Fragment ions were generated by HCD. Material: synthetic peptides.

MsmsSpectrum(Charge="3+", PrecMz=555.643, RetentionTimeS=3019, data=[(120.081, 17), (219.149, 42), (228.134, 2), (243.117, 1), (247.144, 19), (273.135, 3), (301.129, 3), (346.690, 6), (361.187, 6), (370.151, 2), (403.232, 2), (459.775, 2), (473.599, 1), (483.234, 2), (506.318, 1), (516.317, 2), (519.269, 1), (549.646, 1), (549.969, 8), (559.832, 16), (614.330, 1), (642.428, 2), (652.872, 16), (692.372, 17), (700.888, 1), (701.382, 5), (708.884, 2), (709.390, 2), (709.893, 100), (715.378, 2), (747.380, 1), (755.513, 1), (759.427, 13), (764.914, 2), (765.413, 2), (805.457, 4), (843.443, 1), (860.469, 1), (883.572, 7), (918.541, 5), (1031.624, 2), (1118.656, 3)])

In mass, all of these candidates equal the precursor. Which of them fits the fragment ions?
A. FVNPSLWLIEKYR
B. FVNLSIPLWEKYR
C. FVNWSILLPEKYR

C

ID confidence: 0.99
Fragment matches:
| m/z | ion |
|---|---|
| 120.081 | imm F |
| 219.149 | a2 |
| 247.144 | b2 |
| 273.135 | NW-CO internal |
| 301.129 | NW internal |
| 346.690 | y5²⁺ |
| 361.187 | b3 |
| 403.232 | y6²⁺ |
| 459.775 | y7²⁺ |
| 473.599 | y11³⁺ |
| 516.317 | y8²⁺ |
| 549.969 | precursor-NH3³⁺ |
| 559.832 | y9²⁺ |
| 652.872 | y10²⁺ |
| 692.372 | y5 |
| 700.888 | y11-H2O²⁺ |
| 701.382 | y11-NH3²⁺ |
| 709.893 | y11²⁺ |
| 747.380 | b6 |
| 759.427 | y12²⁺ |
| 805.457 | y6 |
| 843.443 | b7-NH3 |
| 860.469 | b7 |
| 918.541 | y7 |
| 1031.624 | y8 |
| 1118.656 | y9 |